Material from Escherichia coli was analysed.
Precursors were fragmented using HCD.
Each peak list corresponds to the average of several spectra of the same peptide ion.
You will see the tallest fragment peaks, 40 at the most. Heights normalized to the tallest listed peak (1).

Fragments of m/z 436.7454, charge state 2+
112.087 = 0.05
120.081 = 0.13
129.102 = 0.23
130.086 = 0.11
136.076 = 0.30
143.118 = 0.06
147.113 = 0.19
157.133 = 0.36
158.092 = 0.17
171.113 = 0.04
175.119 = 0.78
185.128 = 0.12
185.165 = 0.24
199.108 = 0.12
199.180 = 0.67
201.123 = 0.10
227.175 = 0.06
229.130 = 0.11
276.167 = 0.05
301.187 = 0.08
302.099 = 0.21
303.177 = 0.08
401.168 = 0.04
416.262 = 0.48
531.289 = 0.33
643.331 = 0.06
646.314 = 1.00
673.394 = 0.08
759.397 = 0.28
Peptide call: IIDDAVAR - 0.85 or ILDDLQR - 0.05
Mods: none
Chemical formula: C37H65N11O13
Bond coverage: 5 of 7
Residues whose order the peaks leave open: A5-A7
What each peak is (first sequence): 175.119 -> y(1), 416.262 -> y(4), 531.289 -> y(5), 646.314 -> y(6), 759.397 -> y(7), 227.175 -> b(2), 158.092 -> y(1)-NH3, 229.130 -> y(2)-NH3, 199.180 -> a(2), 143.118 -> int(AV-CO), 171.113 -> int(AV), 302.099 -> int(DDA), 401.168 -> int(DDAV), 112.087 -> Imm-R-NH3